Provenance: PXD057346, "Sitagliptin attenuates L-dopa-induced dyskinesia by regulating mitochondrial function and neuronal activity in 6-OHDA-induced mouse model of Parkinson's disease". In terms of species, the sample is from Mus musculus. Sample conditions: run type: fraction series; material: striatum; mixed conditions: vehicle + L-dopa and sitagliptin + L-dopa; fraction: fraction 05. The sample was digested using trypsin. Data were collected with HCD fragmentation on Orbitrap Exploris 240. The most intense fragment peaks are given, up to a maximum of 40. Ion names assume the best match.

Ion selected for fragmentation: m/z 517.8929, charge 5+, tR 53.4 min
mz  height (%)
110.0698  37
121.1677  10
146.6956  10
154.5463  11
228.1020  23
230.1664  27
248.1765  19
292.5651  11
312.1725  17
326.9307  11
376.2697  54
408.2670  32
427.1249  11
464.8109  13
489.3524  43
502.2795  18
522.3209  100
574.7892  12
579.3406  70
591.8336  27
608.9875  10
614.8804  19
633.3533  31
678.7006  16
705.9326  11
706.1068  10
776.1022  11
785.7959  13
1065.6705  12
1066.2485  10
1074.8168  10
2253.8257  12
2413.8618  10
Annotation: y1 +K(tmt) = 376.27, y2 +I = 489.35, y8++ = 591.83, b3++ +(tmt)-DLK(tmt) = 408.27, b4++ +L = 464.81, b5++ +D = 522.32, b6++ +N = 579.34, H immonium = 110.07, intact tag = 230.17
Likeliest peptide: (tmt)-DLK(tmt)LDNVM(ox)LDRDGHIK(tmt), 90%
PTMs: a TMT 6/10/11-plex tag on the N-terminus, a TMT 6/10/11-plex tag on K3, oxidation on M8 and a TMT 6/10/11-plex tag on K16
Chemical formula: C104[13C]12H196N27[15N]3O33S
Calculated mass: 2584.4615 Da
Residues whose order the peaks leave open: D1-K3, V7-M8, L9-H14